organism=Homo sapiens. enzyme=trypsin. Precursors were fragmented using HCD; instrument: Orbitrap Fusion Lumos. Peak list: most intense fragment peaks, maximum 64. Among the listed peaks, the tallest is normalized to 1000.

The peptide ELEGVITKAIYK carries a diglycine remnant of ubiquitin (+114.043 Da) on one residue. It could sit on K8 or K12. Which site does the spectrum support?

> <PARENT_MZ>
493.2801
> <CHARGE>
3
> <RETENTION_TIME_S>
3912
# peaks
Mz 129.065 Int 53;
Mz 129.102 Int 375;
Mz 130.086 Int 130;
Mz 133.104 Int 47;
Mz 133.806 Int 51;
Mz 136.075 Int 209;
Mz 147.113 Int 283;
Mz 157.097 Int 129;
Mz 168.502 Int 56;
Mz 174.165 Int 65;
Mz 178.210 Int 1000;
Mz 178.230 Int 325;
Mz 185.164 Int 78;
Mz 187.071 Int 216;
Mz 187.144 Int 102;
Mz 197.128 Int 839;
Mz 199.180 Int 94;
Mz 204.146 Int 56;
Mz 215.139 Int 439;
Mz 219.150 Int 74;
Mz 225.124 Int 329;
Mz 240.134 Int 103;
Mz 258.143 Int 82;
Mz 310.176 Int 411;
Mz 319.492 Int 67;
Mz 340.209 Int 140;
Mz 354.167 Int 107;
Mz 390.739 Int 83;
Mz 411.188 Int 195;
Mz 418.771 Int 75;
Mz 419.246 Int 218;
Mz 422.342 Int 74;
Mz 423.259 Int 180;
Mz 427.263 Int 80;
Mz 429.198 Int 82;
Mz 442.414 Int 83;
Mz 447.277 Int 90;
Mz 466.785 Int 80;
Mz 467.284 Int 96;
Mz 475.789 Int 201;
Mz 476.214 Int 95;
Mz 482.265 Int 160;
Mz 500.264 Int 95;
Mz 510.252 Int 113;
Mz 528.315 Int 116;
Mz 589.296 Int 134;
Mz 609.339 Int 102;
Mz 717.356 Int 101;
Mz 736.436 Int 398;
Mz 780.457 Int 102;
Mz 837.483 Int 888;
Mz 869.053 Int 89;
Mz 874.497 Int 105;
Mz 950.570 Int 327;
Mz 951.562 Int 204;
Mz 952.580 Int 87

y1 at 147.113, y2 at 310.176 and y3 at 423.259 can be matched with the modification on K8, but not with it on K12. It is on K8, making the peptide ELEGVITK[GG]AIYK.

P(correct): 0.99
Ion assignments:
m/z 129.102: y1-H2O
m/z 130.086: y1-NH3
m/z 136.075: imm(Y)
m/z 147.113: y1
m/z 157.097: internal GV
m/z 187.071: internal EG
m/z 215.139: a2
m/z 225.124: b2-H2O
m/z 310.176: y2
m/z 354.167: b3-H2O
m/z 411.188: b4-H2O
m/z 419.246: y6²⁺
m/z 423.259: y3
m/z 429.198: b4
m/z 466.785: y7-H2O²⁺
m/z 475.789: y7²⁺
m/z 510.252: b5-H2O
m/z 528.315: internal ITK[GG]A
m/z 736.436: y5
m/z 837.483: y6
m/z 950.570: y7